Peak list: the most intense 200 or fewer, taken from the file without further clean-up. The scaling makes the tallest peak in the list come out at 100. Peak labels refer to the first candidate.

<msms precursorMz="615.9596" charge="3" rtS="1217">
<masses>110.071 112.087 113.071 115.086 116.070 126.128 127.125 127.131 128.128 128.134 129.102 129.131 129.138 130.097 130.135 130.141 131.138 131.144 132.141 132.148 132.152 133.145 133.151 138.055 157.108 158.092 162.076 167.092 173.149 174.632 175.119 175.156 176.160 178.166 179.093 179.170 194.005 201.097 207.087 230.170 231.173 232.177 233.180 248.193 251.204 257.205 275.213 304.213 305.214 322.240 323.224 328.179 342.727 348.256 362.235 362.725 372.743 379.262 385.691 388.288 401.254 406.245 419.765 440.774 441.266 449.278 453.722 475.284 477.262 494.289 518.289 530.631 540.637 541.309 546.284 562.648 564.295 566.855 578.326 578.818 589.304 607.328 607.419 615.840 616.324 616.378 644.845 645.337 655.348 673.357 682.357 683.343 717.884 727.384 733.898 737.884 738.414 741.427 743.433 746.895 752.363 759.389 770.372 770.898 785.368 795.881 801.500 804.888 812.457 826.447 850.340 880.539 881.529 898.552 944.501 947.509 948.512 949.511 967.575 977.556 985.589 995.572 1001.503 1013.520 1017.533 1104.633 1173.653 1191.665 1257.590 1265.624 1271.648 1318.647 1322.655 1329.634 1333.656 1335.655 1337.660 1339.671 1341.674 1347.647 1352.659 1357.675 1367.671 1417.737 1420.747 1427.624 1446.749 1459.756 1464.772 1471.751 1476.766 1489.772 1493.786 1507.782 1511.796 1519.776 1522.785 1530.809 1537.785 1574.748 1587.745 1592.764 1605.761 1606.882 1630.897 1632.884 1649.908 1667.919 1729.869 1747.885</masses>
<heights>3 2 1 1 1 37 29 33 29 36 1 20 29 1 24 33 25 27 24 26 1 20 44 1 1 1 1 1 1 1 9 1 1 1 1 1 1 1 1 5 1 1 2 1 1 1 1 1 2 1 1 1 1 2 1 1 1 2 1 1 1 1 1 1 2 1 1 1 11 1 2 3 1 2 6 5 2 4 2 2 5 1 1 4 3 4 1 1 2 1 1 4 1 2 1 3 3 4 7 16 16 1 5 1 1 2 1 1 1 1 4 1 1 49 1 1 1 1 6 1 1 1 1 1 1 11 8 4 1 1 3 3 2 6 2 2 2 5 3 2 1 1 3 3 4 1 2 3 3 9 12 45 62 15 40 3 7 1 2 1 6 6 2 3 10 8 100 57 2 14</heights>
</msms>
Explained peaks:
  898.55 y5
  133.15 tag reporter
  126.13 tag reporter
  128.13 tag reporter
  130.14 tag reporter
  127.13 tag reporter
  127.13 tag reporter
  128.13 tag reporter
  129.14 tag reporter
  131.14 tag reporter
  132.15 tag reporter
  131.14 tag reporter
  132.14 tag reporter
  130.14 tag reporter
  133.15 tag reporter
  129.13 tag reporter
  477.26 b2
  1104.63 y7-H3PO4
  175.12 y1
  546.28 b3-H3PO4
  967.58 y6-H3PO4
  850.34 b5-H3PO4
  683.34 b4-H3PO4
  110.07 immonium H
  305.21 intact tag
  112.09 immonium R-NH3
  441.27 y5-NH3^2
  304.21 y2^2
  372.74 y3^2
  607.42 y2
  362.24 b1
  401.25 y4^2
  157.11 y1-H2O
  158.09 y1-NH3
  801.50 y4
  881.53 y5-NH3
  132.15 tag reporter
Putative IDs:
  [TMTpro]-GDS[Phospho]HS[Phospho]PGHK[TMTpro]R, probability 99%
Formula: C59[13C]14H120N20[15N]4O27P2
Calculated monoisotopic mass: 1844.8581 Da
Share of listed intensity explained: 47%
Bonds covered: 7 of 9
Observed mass: 1844.857 Da

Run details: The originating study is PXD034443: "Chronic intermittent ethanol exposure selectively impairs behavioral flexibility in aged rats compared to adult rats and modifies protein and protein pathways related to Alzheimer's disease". Sample source (organism): Rattus norvegicus. The sample: material: hippocampus; time: aged (70 weeks old at start); extract: phosphopeptide enrichment; tmt mix: ethanol gavage and water gavage rats; fraction: 5. Proteins were cut into peptides with trypsin. Spectra were acquired on Q Exactive HF.